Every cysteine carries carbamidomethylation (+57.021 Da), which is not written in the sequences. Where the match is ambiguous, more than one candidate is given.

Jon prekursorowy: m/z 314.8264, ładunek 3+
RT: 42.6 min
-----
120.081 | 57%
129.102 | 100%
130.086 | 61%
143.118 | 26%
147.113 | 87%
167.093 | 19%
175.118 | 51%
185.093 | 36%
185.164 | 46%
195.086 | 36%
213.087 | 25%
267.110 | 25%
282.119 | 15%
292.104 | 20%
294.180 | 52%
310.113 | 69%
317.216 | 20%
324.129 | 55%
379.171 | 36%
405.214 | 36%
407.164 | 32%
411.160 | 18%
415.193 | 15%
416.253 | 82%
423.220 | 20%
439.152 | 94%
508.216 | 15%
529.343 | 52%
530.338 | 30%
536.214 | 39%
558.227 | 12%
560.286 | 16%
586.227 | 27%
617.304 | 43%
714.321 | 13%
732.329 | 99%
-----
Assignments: 120.081 -> immonium F | 129.102 -> y1-18 | 130.086 -> y1-17 | 147.113 -> y1 | 294.180 -> y2 | 310.113 -> int(DGH) | 324.129 -> int(GHE) | 405.214 -> y3-18 | 407.164 -> int(PDGH) | 415.193 -> y7(2+) | 423.220 -> y3 | 439.152 -> int(DGHE) | 560.286 -> y4 | 617.304 -> y5 | 714.321 -> y6-18 | 732.329 -> y6
Match: LPDGHEFK
Match probability: 99%
PTMs: none
Formula: C43H63N11O13
Precursor error: -3.5 ppm
Explained intensity: 57%
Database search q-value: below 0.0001
Species: Rattus norvegicus
Residues the ladder does not order: none

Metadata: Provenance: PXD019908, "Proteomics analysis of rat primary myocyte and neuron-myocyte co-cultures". Taxonomy: Rattus norvegicus. Proteins were proteolysed with trypsin. The peptides were measured on Q Exactive.